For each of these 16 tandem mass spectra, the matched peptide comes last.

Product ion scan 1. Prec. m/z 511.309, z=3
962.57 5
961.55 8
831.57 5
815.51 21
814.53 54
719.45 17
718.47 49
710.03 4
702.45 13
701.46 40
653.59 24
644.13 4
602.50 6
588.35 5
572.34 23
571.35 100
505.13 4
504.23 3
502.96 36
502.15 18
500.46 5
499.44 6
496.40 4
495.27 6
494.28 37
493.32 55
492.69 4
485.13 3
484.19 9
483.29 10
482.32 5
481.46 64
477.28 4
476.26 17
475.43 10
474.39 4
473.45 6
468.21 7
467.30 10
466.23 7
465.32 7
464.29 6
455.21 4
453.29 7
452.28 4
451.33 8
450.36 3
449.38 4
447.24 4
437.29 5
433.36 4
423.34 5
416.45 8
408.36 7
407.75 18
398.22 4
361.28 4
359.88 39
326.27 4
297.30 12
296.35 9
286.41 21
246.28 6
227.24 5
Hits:
#1 ILFLDVLFPLDVK [near certain]
Elemental formula: C77H122N14O18; Calculated mass: 1530.9062 Da; Matched intensity: 57%; Measured neutral mass: 1530.905 Da
Matched peaks: 246.28 y2, 361.28 y3, 571.35 y5, 286.41 y5++, 718.47 y6, 359.88 y6++, 831.57 y7, 416.45 y7++, 653.59 y11++, 710.03 y12++, 227.24 b2, 602.50 b5, 701.46 b6, 814.53 b7, 961.55 b8, 481.46 b8++, 572.34 y5 iso1, 702.45 b6 iso1, 719.45 y6 iso1, 815.51 b7 iso1, 962.57 b8 iso1

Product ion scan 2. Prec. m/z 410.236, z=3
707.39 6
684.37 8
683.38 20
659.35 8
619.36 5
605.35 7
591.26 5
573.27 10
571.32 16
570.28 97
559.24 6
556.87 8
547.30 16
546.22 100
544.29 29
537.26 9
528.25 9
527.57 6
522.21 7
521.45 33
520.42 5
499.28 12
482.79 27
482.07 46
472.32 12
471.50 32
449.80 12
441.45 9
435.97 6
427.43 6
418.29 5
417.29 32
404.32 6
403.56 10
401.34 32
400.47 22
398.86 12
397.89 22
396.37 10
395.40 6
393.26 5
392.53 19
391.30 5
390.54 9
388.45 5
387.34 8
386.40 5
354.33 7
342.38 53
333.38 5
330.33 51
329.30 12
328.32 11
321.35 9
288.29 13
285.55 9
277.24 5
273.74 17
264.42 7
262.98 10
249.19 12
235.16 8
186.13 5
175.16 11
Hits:
#1 KVVDGALEELR [near certain]
Elemental formula: C53H93N15O18; Calculated mass: 1227.6823 Da; Matched intensity: 51%; Measured neutral mass: 1227.686 Da
Matched peaks: 175.16 y1, 288.29 y2, 417.29 y3, 546.22 y4, 273.74 y4++, 659.35 y5, 330.33 y5++, 499.28 b5, 570.28 b6, 683.38 b7, 342.38 b7++, 471.50 b9++, 397.89 b8-H2O++, 528.25 y4-H2O or b10++, 418.29 y3 iso1, 547.30 y4 iso1, 571.32 b6 iso1, 684.37 b7 iso1

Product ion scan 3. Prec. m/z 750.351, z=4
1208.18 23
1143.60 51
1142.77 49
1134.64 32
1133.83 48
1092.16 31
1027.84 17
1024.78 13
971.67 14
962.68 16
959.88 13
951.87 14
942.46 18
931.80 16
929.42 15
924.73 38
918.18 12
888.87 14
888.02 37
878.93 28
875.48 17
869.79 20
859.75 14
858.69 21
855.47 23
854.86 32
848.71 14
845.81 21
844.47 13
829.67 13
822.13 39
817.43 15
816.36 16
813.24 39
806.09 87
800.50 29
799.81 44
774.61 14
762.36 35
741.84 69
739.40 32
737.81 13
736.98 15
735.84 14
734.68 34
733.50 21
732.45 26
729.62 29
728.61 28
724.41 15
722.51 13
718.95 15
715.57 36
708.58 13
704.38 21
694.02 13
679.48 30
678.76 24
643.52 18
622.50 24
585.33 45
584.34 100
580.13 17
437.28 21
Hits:
#1 KPFDYSGDFGELEPLKDDETMFVYR [near certain]
Elemental formula: C137H196N30O44S; Calculated mass: 2997.3742 Da; Matched intensity: 40%; Measured neutral mass: 2997.375 Da
Matched peaks: 437.28 y3, 584.34 y4, 715.57 y5, 816.36 y6, 822.13 y13++, 878.93 y14++, 971.67 y16++, 622.50 b11++, 678.76 b12++, 848.71 b15++, 1027.84 b18++, 1092.16 b19++, 1142.77 b20++, 762.36 b20+++, 1208.18 b21++, 806.09 b21+++, 854.86 b22+++, 888.02 b23+++, 585.33 y4 iso1

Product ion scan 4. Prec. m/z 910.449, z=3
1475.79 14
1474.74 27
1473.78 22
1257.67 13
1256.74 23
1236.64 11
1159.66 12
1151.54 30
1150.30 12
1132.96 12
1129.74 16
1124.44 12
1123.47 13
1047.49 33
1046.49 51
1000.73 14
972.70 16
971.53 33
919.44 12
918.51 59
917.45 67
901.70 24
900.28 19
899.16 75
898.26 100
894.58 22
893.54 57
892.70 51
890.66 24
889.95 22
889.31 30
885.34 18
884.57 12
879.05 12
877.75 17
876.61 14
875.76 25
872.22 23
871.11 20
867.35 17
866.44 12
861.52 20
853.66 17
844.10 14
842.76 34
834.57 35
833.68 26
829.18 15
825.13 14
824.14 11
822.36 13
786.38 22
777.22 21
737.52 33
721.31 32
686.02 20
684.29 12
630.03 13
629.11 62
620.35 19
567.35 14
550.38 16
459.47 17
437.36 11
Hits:
#1 SILQTKDTLEDDNPLEPVTEESAGK [very likely]
Elemental formula: C115H189N29O47; Calculated mass: 2728.3291 Da; Matched intensity: 28%; Measured neutral mass: 2728.325 Da
Matched peaks: 620.35 y6, 721.31 y7, 917.45 y9, 459.47 y9++, 1046.49 y10, 1159.66 y11, 629.11 y12++, 686.02 y13++, 1129.74 b10, 1473.78 b13, 737.52 b13++, 842.76 b15++, 786.38 b7 or b14++, 1047.49 y10 iso1

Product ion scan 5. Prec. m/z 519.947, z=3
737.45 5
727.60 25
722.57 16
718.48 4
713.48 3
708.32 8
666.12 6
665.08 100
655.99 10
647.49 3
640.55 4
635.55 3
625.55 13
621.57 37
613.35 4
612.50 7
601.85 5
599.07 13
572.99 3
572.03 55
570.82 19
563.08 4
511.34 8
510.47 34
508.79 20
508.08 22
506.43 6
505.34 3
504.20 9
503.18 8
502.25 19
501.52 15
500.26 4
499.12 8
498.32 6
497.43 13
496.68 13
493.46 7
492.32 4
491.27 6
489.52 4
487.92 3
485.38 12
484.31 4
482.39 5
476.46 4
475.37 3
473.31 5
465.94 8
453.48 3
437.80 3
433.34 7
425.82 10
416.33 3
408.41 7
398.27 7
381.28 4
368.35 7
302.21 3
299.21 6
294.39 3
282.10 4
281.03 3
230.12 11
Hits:
#1 NDSVIVDTFHGLLK [very likely]
Elemental formula: C70H112N18O22; Calculated mass: 1556.8199 Da; Matched intensity: 36%; Measured neutral mass: 1556.819 Da
Matched peaks: 572.03 y10++, 621.57 y11++, 665.08 y12++, 722.57 y13++, 230.12 b2, 496.68 b9++, 655.99 y12-H2O++

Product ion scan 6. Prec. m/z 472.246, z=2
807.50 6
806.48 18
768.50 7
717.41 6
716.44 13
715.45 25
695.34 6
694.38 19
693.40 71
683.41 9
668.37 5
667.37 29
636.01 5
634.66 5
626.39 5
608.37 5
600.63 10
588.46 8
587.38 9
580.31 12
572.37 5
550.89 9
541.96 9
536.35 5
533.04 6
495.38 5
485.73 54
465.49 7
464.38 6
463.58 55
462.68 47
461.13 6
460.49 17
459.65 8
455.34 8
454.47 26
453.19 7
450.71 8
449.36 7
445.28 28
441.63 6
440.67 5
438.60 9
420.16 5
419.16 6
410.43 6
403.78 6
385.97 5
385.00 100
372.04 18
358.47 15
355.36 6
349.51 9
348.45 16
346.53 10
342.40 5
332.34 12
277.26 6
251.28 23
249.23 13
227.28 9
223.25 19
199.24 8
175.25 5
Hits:
#1 HIIMMGNK [near certain]
Elemental formula: C40H70N12O10S2; Calculated mass: 942.4779 Da; Matched intensity: 28%; Measured neutral mass: 942.477 Da
Matched peaks: 449.36 y4, 580.31 y5, 693.40 y6, 806.48 y7, 403.78 y7++, 251.28 b2, 495.38 b4, 626.39 b5, 683.41 b6, 608.37 b5-H2O, 223.25 a2, 463.58 precursor-H2O++, 694.38 y6 iso1, 807.50 y7 iso1

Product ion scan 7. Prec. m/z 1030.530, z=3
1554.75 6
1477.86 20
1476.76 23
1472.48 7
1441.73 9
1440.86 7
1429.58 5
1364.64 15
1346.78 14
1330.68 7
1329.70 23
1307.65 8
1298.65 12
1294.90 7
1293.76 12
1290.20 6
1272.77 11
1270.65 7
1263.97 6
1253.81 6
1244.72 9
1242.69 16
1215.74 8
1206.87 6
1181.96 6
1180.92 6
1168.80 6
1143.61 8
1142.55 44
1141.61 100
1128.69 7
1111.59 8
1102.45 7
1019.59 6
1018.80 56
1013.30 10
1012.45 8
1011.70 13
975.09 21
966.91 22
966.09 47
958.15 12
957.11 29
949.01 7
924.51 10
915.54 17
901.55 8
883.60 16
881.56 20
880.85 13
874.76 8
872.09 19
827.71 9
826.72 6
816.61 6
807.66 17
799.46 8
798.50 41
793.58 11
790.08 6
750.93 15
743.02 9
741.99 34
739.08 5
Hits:
#1 AGATNEESLHFLETIFSTPDLGVLALESK [very likely]
Elemental formula: C138H217N33O47; Calculated mass: 3088.5605 Da; Matched intensity: 56%; Measured neutral mass: 3088.568 Da
Matched peaks: 816.61 y8, 1141.61 y11, 1242.69 y12, 1329.70 y13, 1476.76 y14, 739.08 y14++, 1270.65 b12, 750.93 b14++, 807.66 b15++, 880.85 b16++, 924.51 b17++, 975.09 b18++, 1215.74 b23++, 1307.65 b25++, 1364.64 b26++, 741.99 b14-H2O++, 872.09 b16-H2O++, 915.54 b17-H2O++, 966.09 b18-H2O++, 1128.69 b21-H2O++, 1298.65 b25-H2O++, 798.50 b15-H2O++ or y8-H2O, 1142.55 y11 iso1, 1330.68 y13 iso1, 1477.86 y14 iso1

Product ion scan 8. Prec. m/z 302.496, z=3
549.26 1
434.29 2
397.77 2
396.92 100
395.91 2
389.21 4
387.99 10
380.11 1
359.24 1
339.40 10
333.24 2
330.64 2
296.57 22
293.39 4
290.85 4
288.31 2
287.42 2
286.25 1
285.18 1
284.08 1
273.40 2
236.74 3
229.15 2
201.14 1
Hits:
#1 LDKDTWK [near certain]
Elemental formula: C41H64N10O13; Calculated mass: 904.4654 Da; Matched intensity: 81%; From protein: Gamma-glutamyltranspeptidase 1 (CGI_10018218, K1QBZ0); Measured neutral mass: 904.466 Da
Matched peaks: 434.29 y3, 339.40 y5++, 396.92 y6++, 236.74 b4++, 287.42 b5++, 387.99 y6-H2O++, 296.57 precursor-H2O+++

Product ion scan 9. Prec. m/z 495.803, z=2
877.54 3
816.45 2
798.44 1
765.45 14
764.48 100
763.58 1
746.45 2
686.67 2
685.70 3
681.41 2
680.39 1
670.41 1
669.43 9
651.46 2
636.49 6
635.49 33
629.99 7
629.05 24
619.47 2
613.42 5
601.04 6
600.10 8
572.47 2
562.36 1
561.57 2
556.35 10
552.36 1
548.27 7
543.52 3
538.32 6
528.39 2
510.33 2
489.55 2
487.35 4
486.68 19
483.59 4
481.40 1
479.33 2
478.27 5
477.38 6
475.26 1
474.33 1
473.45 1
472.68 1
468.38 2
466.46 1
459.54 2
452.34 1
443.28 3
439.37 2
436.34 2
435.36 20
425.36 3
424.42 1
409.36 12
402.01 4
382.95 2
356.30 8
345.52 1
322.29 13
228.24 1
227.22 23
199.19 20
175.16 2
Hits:
#1 LLESLLFR [near certain]
Elemental formula: C47H79N11O12; Calculated mass: 989.5910 Da; Matched intensity: 70%; Measured neutral mass: 989.591 Da
Matched peaks: 175.16 y1, 322.29 y2, 435.36 y3, 548.27 y4, 635.49 y5, 764.48 y6, 877.54 y7, 439.37 y7++, 227.22 b2, 356.30 b3, 443.28 b4, 556.35 b5, 669.43 b6, 816.45 b7, 746.45 y6-H2O, 425.36 b4-H2O, 538.32 b5-H2O, 651.46 b6-H2O, 199.19 a2, 486.68 precursor-H2O++, 436.34 y3 iso1, 636.49 y5 iso1, 670.41 b6 iso1, 765.45 y6 iso1

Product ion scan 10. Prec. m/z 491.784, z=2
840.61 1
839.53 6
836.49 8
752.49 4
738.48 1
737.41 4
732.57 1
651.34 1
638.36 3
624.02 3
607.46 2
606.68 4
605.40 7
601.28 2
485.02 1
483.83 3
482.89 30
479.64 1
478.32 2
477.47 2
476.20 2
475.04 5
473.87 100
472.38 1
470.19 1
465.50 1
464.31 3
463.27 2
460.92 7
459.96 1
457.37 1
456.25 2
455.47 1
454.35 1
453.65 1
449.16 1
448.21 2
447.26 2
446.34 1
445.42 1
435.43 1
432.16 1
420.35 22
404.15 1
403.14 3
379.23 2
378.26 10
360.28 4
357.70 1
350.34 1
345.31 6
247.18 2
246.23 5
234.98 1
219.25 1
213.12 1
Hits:
#1 (+42.01)-TSFLFVVK [near certain]
Elemental formula: C49H75N9O12; Calculated mass: 981.5535 Da; Matched intensity: 40%; Measured neutral mass: 981.553 Da
Matched peaks: 246.23 y2, 345.31 y3, 605.40 y5, 752.49 y6, 839.53 y7, 420.35 y7++, 378.26 b3, 638.36 b5, 737.41 b6, 836.49 b7, 360.28 b3-H2O, 463.27 a4, 482.89 precursor-H2O++, 379.23 b3 iso1, 738.48 b6 iso1, 840.61 y7 iso1

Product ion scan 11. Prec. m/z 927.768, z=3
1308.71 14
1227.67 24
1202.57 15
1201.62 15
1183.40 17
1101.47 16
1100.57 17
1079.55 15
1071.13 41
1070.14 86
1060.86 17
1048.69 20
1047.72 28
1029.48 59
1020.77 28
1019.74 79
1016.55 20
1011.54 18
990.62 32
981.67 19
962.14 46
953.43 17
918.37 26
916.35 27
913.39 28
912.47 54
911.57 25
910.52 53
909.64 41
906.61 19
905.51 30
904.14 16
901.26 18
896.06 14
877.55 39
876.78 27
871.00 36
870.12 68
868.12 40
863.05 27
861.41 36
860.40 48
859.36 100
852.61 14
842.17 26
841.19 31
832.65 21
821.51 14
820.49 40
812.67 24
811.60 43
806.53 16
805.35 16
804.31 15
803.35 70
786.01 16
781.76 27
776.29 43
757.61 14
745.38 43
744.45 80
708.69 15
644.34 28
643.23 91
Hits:
#1 IPYC(+57.02)NVHYPTTSFTAVADTPENQR [very likely]
Elemental formula: C122H181N33O40S; Calculated mass: 2780.2864 Da; Matched intensity: 37%; Measured neutral mass: 2780.282 Da
Matched peaks: 643.23 y5, 744.45 y6, 859.36 y7, 1029.48 y9, 1100.57 y10, 1201.62 y11, 868.12 y16++, 876.78 b15++, 962.14 b17++, 1019.74 b18++, 1070.14 b19++, 1183.40 b21++ or y11-H2O, 644.34 y5 iso1, 745.38 y6 iso1, 860.40 y7 iso1

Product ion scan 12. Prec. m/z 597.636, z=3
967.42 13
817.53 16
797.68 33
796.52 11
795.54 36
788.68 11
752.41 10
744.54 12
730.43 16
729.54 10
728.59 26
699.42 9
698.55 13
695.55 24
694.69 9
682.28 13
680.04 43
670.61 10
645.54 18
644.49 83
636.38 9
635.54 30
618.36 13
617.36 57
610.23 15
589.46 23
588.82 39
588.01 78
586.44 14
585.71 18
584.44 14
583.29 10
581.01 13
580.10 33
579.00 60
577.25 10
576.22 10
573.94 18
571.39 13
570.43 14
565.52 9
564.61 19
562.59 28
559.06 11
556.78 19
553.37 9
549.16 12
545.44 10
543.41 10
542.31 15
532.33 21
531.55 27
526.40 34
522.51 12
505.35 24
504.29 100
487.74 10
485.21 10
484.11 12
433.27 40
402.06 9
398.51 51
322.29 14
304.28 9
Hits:
#1 ASNEFKEPASLLAEER [near certain]
Elemental formula: C77H123N21O28; Calculated mass: 1789.8846 Da; Matched intensity: 44%; Measured neutral mass: 1789.886 Da
Matched peaks: 304.28 y2, 433.27 y3, 504.29 y4, 617.36 y5, 730.43 y6, 817.53 y7, 695.55 y12++, 402.06 b4, 487.74 b9++, 531.55 b10++, 588.01 b11++, 644.49 b12++, 680.04 b13++, 744.54 b14++, 579.00 b11-H2O++, 505.35 y4 iso1, 618.36 y5 iso1

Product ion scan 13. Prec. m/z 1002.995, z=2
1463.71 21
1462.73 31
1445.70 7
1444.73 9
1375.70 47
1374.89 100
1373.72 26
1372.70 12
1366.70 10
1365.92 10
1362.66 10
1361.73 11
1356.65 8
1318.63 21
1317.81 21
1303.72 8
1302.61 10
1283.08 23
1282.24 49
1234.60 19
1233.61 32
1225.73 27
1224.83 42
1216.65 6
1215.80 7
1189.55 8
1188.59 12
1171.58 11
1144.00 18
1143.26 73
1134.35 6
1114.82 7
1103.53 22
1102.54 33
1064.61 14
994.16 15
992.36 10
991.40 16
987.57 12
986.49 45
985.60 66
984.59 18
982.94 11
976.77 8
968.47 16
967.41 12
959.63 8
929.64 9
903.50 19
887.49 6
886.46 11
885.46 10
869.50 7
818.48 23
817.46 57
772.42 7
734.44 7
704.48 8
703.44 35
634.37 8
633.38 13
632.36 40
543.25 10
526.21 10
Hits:
#1 LTDNVTQMVWNAGTQQAK [very likely]
Elemental formula: C85H137N25O29S; Calculated mass: 2003.9735 Da; Matched intensity: 44%; Measured neutral mass: 2003.975 Da
Matched peaks: 632.36 y6, 703.44 y7, 817.46 y8, 1102.54 y10, 1233.61 y11, 1361.73 y12, 1462.73 y13, 543.25 b5, 772.42 b7, 903.50 b8, 1188.59 b10, 1302.61 b11, 1373.72 b12, 1215.80 y11-H2O, 1444.73 y13-H2O, 526.21 b5-NH3, 885.46 b8-H2O, 886.46 b8-NH3, 984.59 b9-H2O, 1171.58 b10-NH3, 1356.65 b12-NH3, 994.16 precursor-H2O++, 633.38 y6 iso1, 704.48 y7 iso1, 818.48 y8 iso1, 887.49 b8-NH3 iso1, 1103.53 y10 iso1, 1189.55 b10 iso1, 1234.60 y11 iso1, 1303.72 b11 iso1, 1362.66 y12 iso1, 1463.71 y13 iso1

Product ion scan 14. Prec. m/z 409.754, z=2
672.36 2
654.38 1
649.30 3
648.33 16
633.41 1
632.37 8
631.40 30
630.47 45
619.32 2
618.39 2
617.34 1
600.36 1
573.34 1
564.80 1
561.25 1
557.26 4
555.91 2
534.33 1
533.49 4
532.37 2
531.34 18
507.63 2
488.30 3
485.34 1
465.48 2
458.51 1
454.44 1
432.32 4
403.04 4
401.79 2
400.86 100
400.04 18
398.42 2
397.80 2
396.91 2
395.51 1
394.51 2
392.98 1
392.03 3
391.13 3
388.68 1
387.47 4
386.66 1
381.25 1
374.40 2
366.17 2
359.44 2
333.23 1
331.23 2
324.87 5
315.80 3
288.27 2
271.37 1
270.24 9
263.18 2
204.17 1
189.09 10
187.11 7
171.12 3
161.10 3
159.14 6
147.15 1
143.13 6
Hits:
#1 STVVTAIK [near certain]
Elemental formula: C36H67N9O12; Calculated mass: 817.4909 Da; Matched intensity: 54%; Measured neutral mass: 817.493 Da
Matched peaks: 331.23 y3, 432.32 y4, 531.34 y5, 630.47 y6, 315.80 y6++, 189.09 b2, 288.27 b3, 488.30 b5, 171.12 b2-H2O, 270.24 b3-H2O, 161.10 a2, 400.86 precursor-H2O++, 532.37 y5 iso1

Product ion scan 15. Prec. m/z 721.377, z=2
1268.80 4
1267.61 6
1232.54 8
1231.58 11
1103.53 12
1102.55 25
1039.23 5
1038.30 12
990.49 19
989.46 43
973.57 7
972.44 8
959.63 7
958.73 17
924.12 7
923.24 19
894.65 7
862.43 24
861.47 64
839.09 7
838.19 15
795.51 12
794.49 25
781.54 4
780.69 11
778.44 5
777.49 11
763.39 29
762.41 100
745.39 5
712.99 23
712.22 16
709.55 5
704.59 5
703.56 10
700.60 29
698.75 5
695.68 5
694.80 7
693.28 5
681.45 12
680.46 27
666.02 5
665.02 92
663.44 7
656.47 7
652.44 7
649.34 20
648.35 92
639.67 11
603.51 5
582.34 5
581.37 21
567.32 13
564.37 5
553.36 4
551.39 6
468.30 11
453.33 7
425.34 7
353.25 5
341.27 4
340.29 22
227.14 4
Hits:
#1 LPELQVNPFNDR [near certain]
Elemental formula: C64H100N18O20; Calculated mass: 1440.7361 Da; Matched intensity: 73%; From protein: EF-hand domain-containing protein (A0A8W8JLV7); Measured neutral mass: 1440.739 Da
Matched peaks: 551.39 y4, 648.35 y5, 762.41 y6, 861.47 y7, 989.46 y8, 1102.55 y9, 1231.58 y10, 665.02 y11++, 340.29 b3, 453.33 b4, 581.37 b5, 680.46 b6, 794.49 b7, 1267.61 b11, 745.39 y6-NH3, 972.44 y8-NH3, 564.37 b5-NH3, 663.44 b6-NH3, 777.49 b7-NH3, 425.34 a4, 553.36 a5, 652.44 a6, 712.22 precursor-H2O++, 582.34 b5 iso1, 649.34 y5 iso1, 681.45 b6 iso1, 763.39 y6 iso1, 778.44 b7-NH3 iso1, 795.51 b7 iso1, 862.43 y7 iso1, 990.49 y8 iso1, 1103.53 y9 iso1, 1232.54 y10 iso1, 1268.80 b11 iso1

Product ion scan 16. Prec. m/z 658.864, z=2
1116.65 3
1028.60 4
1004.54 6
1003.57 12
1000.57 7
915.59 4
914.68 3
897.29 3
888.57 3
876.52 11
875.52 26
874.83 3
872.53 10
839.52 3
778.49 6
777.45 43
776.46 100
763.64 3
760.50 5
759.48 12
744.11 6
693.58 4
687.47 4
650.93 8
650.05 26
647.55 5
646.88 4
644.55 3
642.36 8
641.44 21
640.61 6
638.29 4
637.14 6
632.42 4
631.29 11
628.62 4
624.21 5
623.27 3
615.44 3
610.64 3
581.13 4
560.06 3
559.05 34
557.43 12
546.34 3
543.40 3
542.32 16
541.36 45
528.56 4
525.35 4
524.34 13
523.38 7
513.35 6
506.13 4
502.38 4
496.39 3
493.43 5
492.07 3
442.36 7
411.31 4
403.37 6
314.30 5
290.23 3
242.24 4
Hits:
#1 SLLQVPEDLFR [near certain]
Elemental formula: C60H97N15O18; Calculated mass: 1315.7136 Da; Matched intensity: 64%; Measured neutral mass: 1315.713 Da
Matched peaks: 776.46 y6, 875.52 y7, 1003.57 y8, 502.38 y8++, 1116.65 y9, 559.05 y9++, 615.44 y10++, 314.30 b3, 442.36 b4, 541.36 b5, 759.48 y6-NH3, 523.38 b5-H2O, 524.34 b5-NH3, 513.35 a5, 650.05 precursor-H2O++, 525.35 b5-NH3 iso1, 542.32 b5 iso1, 760.50 y6-NH3 iso1, 777.45 y6 iso1, 876.52 y7 iso1, 1004.54 y8 iso1

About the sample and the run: Sample source (organism): Magallana gigas. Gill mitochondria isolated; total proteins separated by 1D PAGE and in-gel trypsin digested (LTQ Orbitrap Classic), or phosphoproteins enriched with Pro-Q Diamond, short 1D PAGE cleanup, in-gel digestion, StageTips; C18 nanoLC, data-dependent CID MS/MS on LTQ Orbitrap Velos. Enzyme: trypsin. The fragment scans are low resolution (about ±0.5 m/z).